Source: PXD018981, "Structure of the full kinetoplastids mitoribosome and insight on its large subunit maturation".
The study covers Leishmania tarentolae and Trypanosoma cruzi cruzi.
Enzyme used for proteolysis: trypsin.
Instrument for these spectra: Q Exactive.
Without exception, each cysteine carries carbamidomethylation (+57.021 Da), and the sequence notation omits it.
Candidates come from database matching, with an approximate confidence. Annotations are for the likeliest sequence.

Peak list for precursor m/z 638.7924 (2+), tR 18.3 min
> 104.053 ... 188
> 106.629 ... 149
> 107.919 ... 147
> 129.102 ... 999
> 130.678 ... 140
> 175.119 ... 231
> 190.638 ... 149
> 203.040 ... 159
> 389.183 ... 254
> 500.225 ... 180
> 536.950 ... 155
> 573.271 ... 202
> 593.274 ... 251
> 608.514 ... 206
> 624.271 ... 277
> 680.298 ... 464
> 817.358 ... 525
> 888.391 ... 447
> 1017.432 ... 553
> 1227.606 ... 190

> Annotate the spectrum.
mz,ion
1017.432,y9+
817.358,y7+
680.298,y6+
888.391,y8+
389.183,b3+
593.274,y5+
175.119,y1+
573.271,y10++
104.053,imm. M
500.225,y9-H2O++

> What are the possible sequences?
MKEAHSSAMER (99%)

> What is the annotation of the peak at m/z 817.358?
That peak, m/z 817.358, is y7+: the last 7 residues (HSSAMER), charge 1+.

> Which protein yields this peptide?
Enoyl-CoA hydratase/isomerase domain-containing protein (C3747_85g224, A0A2V2WJM7, Trypanosoma cruzi), residues 508 to 518 (other genes whose proteins hold it: 3).

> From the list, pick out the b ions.
b3.

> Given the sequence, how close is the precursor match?
Error +0.2 ppm vs. calculated m/z 638.7923.